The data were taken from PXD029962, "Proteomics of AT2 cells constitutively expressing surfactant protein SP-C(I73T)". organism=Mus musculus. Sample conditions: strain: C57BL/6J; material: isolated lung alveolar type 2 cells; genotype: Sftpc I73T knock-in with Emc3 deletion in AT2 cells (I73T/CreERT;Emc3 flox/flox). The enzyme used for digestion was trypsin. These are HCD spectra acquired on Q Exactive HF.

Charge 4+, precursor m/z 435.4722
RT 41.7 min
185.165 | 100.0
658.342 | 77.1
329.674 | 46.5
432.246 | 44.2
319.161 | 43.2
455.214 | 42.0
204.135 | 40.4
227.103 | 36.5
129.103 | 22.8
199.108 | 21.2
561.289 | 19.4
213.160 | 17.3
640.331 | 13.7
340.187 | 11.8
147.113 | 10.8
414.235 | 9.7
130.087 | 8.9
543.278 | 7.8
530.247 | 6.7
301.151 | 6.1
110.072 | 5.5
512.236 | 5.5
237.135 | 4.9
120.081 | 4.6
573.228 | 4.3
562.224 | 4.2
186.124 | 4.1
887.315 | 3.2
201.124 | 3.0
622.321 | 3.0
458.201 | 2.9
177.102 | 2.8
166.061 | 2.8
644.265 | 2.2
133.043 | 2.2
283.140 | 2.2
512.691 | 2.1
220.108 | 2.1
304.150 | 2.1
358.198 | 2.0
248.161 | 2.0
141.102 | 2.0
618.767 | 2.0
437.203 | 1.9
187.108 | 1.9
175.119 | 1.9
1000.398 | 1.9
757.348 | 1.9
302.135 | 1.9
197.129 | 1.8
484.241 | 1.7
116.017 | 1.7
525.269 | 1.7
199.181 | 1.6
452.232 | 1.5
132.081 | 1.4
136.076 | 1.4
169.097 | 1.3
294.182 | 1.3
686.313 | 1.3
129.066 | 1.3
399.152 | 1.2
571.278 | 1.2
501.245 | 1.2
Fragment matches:
204.135 y(1)+ +K(cam)
319.161 y(2)+ +D
530.247 y(4)+ +PN
658.342 y(5)+ +K
329.674 y(5)++
227.103 b(2)+ +EP
186.124 y(1)-H2O+
187.108 y(1)-NH3+
301.151 y(2)-H2O+
302.135 y(2)-NH3+
512.236 y(4)-H2O+
640.331 y(5)-H2O+
199.108 a(2)+
133.043 imm(C(cam))
136.076 imm(Y)
Suggested sequence: EPYYVRC(cam)IKPNDK(cam)
Reliability: very low
Also possible: EPYYVRC(cam)IKPND(cam)K (very low)
Localization is not certain.
Observed mass: 1737.860 Da